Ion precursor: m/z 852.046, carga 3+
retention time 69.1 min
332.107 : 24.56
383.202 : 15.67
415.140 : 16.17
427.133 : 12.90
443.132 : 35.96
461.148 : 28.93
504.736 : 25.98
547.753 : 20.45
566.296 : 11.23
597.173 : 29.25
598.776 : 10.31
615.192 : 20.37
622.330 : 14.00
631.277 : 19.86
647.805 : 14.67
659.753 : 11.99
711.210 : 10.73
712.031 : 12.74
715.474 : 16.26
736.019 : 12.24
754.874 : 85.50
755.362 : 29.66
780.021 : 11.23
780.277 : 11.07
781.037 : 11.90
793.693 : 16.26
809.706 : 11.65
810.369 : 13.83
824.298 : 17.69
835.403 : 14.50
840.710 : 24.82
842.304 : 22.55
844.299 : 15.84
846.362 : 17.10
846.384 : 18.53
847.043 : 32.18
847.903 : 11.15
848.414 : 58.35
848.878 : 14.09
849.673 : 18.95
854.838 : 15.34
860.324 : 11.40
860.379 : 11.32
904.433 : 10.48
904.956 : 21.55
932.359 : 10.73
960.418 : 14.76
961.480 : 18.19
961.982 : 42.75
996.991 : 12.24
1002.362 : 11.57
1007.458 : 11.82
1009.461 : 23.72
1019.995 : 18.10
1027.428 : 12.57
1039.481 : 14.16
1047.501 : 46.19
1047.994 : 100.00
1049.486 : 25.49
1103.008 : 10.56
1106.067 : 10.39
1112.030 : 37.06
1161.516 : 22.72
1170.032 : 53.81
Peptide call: ESDEGDNLWTLLSSPSTHHIGVC(+57.02)
Est. probability: 0.85
PTMs: carbamidomethylation on C23; Formula: C108H164N30O40S; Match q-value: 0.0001; Precursor neutral mass: 2553.116 Da; Peptide ends: one end was not made by the enzyme
Fragment assignments: 1007.46 y_9; 547.75 y_10^2+; 647.81 y_12^2+; 754.87 y_14^2+; 847.90 y_15^2+; 961.48 y_17^2+; 1047.50 y_19^2+; 1112.03 y_20^2+; 780.02 y_21^3+; 332.11 b_3; 461.15 b_4; 860.32 b_8; 1103.01 y_20-18^2+; 443.13 b_4-18; 615.19 b_6-18; 842.30 b_8-18; 846.38 prec-17^3+; 1047.99 y_19^2+ isotope

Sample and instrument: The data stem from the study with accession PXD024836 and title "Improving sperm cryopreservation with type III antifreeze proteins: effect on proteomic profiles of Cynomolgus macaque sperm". Conditions of this sample: organism: Macaca fascicularis; material: sperm. Cleaved with trypsin. Which instrument? timsTOF Pro.